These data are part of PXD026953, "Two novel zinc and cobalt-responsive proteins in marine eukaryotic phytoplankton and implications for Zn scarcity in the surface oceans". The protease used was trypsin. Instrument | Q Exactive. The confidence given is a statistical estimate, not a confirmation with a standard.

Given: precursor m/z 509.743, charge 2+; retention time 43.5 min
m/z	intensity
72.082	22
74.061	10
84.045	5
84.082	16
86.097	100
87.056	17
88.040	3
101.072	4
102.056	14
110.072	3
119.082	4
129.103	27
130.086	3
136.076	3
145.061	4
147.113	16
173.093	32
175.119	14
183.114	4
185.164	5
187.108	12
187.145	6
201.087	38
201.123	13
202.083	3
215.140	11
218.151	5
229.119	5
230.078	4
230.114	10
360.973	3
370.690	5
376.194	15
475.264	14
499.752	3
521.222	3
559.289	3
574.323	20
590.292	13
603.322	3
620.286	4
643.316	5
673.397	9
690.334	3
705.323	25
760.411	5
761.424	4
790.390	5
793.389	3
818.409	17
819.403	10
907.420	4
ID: AEIDDVGSGR
Posterior probability: 99%
Formula: C40H67N13O18 | Calculated monoisotopic mass: 1017.4727 Da | Share of listed intensity explained: 57% | Source protein: Glycine cleavage system P protein (GDCP, B8BX31) | Protein positions: 884-893 | Residues whose order the peaks leave open: A1-E2, G7-G9
Fragment ions: Imm-V (72.08); Imm-E-H2O (84.05); Imm-L/I (86.10); Imm-D (88.04); Imm-E (102.06); internal GS (145.06); a2 (173.09); y1 (175.12); b2 (201.09); internal ID-CO (201.12); internal GSG (202.08); internal ID (229.12); y4 (376.19); y5 (475.26); y6 (590.29); y7 (705.32); y8 (818.41)